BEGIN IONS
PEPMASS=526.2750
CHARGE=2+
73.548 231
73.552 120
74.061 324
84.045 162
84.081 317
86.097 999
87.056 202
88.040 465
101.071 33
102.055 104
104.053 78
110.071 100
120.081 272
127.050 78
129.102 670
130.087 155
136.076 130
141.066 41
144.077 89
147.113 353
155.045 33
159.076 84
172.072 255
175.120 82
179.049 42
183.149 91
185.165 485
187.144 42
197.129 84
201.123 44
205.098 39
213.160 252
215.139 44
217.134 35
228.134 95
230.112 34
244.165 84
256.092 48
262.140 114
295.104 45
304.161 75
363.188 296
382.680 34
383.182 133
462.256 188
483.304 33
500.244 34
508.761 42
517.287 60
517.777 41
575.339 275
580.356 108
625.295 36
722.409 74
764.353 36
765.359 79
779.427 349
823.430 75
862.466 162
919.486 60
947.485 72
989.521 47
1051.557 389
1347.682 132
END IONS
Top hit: NGTGFLVTDK
Certainty: secure
Modifications: none
Formula: C46H74N12O16
Precursor error: +0.8 ppm
Explained intensity: 68%
Bonds covered: 8 of 9
Precursor neutral mass: 1050.535 Da
Assigned peaks: 74.06 [imm(T)], 84.08 [imm(K-NH3)], 86.10 [imm(L/I)], 87.06 [a1], 88.04 [imm(D)], 120.08 [imm(F)], 129.10 [y1-H2O], 130.09 [y1-NH3], 141.07 [GT-H2O internal], 144.08 [a2], 147.11 [y1], 155.05 [b2-NH3], 159.08 [GT internal], 172.07 [b2], 185.17 [LV-CO internal], 201.12 [VT internal], 205.10 [GF internal], 213.16 [LV internal], 256.09 [b3-NH3], 262.14 [y2], 363.19 [y3], 462.26 [y4], 575.34 [y5], 722.41 [y6], 779.43 [y7], 862.47 [y8-H2O], 919.49 [y9-H2O]

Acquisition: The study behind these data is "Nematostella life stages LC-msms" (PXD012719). The sample material stems from Nematostella vectensis. The protease used was trypsin. Recorded on Q Exactive. Peaks come from MaxQuant's processed lists, in which most multiply charged fragments are given as 1+.